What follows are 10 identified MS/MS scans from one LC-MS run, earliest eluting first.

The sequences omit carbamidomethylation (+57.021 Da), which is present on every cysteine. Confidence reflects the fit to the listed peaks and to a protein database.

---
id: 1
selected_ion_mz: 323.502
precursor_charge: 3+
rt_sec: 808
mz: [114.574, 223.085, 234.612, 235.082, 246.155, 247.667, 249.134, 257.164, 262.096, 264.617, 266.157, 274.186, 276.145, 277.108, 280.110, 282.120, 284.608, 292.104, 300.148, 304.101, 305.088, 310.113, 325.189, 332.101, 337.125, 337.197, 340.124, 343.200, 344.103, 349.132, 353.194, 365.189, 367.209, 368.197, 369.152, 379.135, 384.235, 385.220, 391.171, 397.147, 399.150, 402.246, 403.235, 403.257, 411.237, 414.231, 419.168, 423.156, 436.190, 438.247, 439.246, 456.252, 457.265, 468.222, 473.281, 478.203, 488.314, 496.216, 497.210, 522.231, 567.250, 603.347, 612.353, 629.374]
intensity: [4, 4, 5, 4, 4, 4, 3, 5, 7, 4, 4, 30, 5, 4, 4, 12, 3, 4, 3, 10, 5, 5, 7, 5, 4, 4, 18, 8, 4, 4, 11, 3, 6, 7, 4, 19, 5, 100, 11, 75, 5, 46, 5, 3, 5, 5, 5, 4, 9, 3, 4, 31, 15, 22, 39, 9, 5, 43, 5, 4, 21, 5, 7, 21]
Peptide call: DSHGVAQVR
Match probability: 99%
Annotated peaks:
257.164	y2-17
274.186	y2
282.120	int(SHG)
340.124	b3
369.152	a4
379.135	b4-18
384.235	y3-18
385.220	y3-17
397.147	b4
402.246	y3
456.252	y4-17
468.222	a5
473.281	y4
478.203	b5-18
496.216	b5
567.250	b6
612.353	y6-17
629.374	y6

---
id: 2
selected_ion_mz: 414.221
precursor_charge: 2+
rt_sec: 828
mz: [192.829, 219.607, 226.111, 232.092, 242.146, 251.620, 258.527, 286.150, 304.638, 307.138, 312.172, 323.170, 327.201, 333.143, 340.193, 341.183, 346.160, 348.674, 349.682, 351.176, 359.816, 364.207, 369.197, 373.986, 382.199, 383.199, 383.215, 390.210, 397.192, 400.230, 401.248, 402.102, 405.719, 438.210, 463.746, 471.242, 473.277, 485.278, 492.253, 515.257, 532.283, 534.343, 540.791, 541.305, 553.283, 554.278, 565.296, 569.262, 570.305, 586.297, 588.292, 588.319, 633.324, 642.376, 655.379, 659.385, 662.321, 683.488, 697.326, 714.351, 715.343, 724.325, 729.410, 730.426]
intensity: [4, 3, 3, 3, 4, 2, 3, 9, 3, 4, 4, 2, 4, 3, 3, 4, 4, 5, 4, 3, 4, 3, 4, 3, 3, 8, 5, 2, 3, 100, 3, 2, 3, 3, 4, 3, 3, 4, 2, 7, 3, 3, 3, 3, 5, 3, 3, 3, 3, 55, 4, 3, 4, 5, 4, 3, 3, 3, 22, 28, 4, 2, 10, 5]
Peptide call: LQADPQR
Match probability: 95%
Annotated peaks:
242.146	b2
286.150	y2-17
348.674	y6-18(2+)
383.199	y3-17
400.230	y3
515.257	y4
569.262	y5-17
586.297	y5
697.326	y6-17
714.351	y6

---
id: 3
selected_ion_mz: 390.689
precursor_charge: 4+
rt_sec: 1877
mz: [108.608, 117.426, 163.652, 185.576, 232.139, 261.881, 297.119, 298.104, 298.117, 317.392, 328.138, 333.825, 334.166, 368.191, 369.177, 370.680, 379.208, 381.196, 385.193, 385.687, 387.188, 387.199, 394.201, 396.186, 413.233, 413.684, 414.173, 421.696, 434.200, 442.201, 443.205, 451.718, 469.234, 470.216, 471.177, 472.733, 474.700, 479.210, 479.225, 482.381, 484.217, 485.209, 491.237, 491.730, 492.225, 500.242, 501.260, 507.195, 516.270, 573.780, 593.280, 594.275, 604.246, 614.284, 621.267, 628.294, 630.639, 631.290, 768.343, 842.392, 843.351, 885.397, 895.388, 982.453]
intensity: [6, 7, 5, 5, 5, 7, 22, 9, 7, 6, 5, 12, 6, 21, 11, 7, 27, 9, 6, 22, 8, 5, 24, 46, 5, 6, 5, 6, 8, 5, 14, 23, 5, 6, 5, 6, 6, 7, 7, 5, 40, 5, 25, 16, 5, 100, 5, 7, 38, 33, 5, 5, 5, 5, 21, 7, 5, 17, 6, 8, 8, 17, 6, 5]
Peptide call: QADVFPDRDHFGR
Match probability: 99%
Annotated peaks:
232.139	y2
297.119	b3-18
298.104	b3-17
333.825	y8(3+)
379.208	y3
385.193	y6-18(2+)
385.687	y6-17(2+)
394.201	y6(2+)
396.186	b4-18
443.205	y7-17(2+)
451.718	y7(2+)
484.217	int(PDRD)
491.237	y8-18(2+)
491.730	y8-17(2+)
500.242	y8(2+)
516.270	y4
573.780	y9(2+)
631.290	y5
768.343	int(PDRDHF)
885.397	y7-17
982.453	y8-17

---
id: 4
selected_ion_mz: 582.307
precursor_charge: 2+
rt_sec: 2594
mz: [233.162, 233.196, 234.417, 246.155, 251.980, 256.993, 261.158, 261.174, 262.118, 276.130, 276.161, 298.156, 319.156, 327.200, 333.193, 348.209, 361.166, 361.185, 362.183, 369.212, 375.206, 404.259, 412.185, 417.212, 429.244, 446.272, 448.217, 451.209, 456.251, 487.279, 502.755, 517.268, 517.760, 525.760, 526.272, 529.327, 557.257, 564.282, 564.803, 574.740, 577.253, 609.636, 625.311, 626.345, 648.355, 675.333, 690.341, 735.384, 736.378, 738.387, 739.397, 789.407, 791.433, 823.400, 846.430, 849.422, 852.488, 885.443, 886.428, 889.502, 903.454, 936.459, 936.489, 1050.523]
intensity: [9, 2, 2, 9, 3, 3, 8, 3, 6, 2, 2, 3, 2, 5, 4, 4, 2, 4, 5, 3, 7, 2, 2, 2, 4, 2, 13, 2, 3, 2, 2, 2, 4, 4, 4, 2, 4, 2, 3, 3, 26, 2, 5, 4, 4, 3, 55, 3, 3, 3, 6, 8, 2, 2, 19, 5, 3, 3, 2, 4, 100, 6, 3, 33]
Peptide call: IFGGVLESDAR
Match probability: 99%
Annotated peaks:
233.162	a2
246.155	y2
261.158	b2
262.118	int(FGG)
327.200	int(GGVL)
361.185	y3
375.206	b4
448.217	y4
525.760	y10(2+)
577.253	y5
690.341	y6
789.407	y7
846.430	y8
885.443	y9-18
886.428	y9-17
903.454	y9
1050.523	y10

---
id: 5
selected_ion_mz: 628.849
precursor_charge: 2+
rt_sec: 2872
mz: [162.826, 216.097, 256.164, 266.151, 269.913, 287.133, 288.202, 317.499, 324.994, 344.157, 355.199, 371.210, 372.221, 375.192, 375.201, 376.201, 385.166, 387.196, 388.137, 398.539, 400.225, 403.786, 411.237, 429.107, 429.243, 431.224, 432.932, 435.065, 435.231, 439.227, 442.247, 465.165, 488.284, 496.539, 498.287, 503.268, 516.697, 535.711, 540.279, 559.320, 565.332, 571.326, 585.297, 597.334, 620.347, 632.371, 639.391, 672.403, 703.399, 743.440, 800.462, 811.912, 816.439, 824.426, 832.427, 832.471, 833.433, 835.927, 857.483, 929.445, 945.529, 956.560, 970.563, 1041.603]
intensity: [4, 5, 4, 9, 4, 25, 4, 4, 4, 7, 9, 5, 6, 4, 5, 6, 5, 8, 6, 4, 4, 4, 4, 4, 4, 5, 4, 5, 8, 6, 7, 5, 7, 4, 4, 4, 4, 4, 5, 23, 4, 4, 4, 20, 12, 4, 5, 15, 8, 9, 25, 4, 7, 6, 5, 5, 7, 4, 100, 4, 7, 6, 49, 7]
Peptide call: GSAALGGALALAER
Match probability: 99%
Annotated peaks:
216.097	b3
256.164	int(AAL)
287.133	b4
372.221	y7(2+)
375.201	y3
400.225	b5
429.243	y9(2+)
439.227	b6-18
488.284	y4
559.320	y5
585.297	b8
620.347	prec-17(2+)
672.403	y6
743.440	y7
800.462	y8
857.483	y9
970.563	y10
1041.603	y11

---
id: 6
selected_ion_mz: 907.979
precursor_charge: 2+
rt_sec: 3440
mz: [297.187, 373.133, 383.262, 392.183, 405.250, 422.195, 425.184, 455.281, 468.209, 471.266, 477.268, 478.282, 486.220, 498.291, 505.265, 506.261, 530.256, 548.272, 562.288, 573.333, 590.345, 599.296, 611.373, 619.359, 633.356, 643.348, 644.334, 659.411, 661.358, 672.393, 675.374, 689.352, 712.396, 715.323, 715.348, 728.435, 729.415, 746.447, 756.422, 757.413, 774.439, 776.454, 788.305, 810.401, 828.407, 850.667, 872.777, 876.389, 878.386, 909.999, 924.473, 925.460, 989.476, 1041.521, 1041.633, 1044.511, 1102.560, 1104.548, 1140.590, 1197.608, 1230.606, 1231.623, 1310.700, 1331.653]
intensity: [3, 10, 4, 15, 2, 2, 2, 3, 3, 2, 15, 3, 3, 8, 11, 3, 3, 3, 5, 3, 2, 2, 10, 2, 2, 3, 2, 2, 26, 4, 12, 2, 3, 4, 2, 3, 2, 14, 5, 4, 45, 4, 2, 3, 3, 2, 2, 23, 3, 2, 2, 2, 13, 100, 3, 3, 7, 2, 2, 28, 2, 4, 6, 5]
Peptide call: LYDILGVPPGASENELK
Match probability: 90%
Annotated peaks:
373.133	int(ENE)
383.262	int(ILGV)
392.183	b3
477.268	a4
486.220	int(ENEL)
505.265	b4
562.288	y11-17(2+)
675.374	b6
712.396	y14(2+)
746.447	a7
756.422	b7-18
774.439	b7
1041.521	y10
1140.590	y11
1197.608	y12
1310.700	y13

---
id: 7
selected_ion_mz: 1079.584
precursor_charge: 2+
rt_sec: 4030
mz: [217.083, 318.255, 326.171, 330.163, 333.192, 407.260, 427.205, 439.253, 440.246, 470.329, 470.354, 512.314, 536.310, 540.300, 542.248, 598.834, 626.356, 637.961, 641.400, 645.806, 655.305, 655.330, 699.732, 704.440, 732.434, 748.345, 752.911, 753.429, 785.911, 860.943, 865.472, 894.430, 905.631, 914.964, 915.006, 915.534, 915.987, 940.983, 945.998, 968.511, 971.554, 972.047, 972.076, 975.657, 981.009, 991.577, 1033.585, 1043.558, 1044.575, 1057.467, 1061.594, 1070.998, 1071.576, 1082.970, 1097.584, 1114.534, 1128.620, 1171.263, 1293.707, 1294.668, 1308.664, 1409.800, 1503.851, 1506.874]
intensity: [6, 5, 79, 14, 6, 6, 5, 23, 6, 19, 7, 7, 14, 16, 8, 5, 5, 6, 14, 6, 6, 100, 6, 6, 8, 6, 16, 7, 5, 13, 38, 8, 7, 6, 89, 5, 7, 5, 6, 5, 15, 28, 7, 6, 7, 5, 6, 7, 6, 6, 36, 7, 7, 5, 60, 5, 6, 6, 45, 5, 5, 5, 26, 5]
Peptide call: SELPLDPLPVPTEEGNPLLK
Match probability: 90%
Annotated peaks:
217.083	b2
326.171	int(PLD)
330.163	b3
470.329	y4
536.310	int(PLDPL)
540.300	b5
598.834	y11(2+)
641.400	y6
655.330	b6
753.429	y7-17
865.472	b8
915.006	y17(2+)
971.554	y18(2+)
972.047	y18(2+) iso1
1061.594	b10
1097.584	y10
1293.707	y12
1503.851	y14

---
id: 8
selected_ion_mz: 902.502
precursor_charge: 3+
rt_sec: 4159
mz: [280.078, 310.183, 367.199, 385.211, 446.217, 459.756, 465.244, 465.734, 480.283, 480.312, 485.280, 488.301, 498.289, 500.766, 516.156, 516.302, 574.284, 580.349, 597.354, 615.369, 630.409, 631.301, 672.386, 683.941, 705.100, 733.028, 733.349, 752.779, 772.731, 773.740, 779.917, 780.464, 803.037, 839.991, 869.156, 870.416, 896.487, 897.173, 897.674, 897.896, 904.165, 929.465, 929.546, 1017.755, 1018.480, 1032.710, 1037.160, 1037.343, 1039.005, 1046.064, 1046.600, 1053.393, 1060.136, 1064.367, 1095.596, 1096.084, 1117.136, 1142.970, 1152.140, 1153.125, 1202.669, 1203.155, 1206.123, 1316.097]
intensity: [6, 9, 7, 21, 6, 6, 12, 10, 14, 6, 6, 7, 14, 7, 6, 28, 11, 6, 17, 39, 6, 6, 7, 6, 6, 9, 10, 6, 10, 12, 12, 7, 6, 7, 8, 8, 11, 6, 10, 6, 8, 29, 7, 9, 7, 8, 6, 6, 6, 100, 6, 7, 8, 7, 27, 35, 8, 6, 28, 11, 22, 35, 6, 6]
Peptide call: STLTLVPLLGVHEVVFAPVTEEQAR
Match probability: 90%
Annotated peaks:
385.211	b4-18
465.244	y8(2+)
498.289	b5-18
516.302	b5
574.284	y10(2+)
597.354	b6-18
615.369	b6
733.349	y6
896.487	prec-18(3+)
929.465	y8
1046.064	y19(2+)
1095.596	y20(2+)
1152.140	y21(2+)
1202.669	y22(2+)

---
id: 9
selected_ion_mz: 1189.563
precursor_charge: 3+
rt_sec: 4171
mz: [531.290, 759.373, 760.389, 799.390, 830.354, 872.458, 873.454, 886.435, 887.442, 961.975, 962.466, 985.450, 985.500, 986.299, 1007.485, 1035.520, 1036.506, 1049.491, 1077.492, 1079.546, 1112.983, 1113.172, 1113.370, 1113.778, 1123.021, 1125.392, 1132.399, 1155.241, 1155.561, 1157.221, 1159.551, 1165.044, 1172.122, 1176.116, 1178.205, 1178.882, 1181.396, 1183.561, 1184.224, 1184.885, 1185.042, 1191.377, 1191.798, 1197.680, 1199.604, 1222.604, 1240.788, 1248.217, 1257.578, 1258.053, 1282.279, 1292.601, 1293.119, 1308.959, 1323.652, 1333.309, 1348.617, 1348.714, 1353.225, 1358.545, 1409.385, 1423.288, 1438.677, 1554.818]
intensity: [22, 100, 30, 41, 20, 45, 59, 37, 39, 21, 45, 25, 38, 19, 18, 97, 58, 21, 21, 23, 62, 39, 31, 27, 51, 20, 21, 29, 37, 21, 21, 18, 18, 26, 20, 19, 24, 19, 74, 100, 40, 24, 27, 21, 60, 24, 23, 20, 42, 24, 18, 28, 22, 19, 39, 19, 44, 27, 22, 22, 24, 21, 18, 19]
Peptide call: TPEVTCVVVDVSQDDPEVQFTWYINNEQVR
Match probability: 85%
Annotated peaks:
531.290	y4
759.373	y6
799.390	y12(2+)
872.458	y7
886.435	b8
887.442	b8 iso1
961.975	y15(2+)
985.500	b9
1035.520	y8
1183.561	prec-18(3+)
1199.604	b11

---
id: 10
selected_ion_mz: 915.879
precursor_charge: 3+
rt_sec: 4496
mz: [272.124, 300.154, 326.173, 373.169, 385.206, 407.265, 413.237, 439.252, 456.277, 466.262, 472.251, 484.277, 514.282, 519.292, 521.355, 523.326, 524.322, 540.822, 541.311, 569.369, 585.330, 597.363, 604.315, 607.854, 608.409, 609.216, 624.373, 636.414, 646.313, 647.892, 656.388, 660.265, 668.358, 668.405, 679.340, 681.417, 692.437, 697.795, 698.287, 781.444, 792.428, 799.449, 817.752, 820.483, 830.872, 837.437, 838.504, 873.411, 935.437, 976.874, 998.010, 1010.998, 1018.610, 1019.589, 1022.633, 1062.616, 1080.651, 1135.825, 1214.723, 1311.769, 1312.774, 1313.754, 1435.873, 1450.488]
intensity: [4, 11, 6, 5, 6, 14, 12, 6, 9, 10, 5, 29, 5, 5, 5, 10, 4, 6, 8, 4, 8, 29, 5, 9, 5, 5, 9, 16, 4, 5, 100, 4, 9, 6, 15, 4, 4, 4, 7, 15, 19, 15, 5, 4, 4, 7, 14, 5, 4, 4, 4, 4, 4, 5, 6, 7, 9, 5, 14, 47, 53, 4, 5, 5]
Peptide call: EAVLAITTPLAIQLPPVLIIGPYGTGK
Match probability: 90%
Annotated peaks:
300.154	b3
407.265	int(LPPV)
413.237	b4
466.262	b5-18
484.277	b5
523.326	int(PLAIQ)
569.369	a6
597.363	b6
604.315	y6-18
607.854	y12(2+)
656.388	y13(2+)
679.340	y7
781.444	b8-18
792.428	y8
799.449	b8
1018.610	y10
1062.616	b11-18
1080.651	b11
1214.723	y12
1311.769	y13
1312.774	y13 iso1

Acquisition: Sample species: Homo sapiens. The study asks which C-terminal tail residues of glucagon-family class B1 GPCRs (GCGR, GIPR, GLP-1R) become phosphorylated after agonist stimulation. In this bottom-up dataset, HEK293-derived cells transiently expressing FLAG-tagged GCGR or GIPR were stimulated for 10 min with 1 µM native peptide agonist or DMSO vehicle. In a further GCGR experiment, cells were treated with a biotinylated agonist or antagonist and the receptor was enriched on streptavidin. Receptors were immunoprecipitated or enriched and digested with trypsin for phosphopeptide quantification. Sample details: strain: FreeStyle 293-F; material: cells; treatment: GIP (1-42); dose: 1 µM; time: 10 min. The peptides result from digestion with trypsin.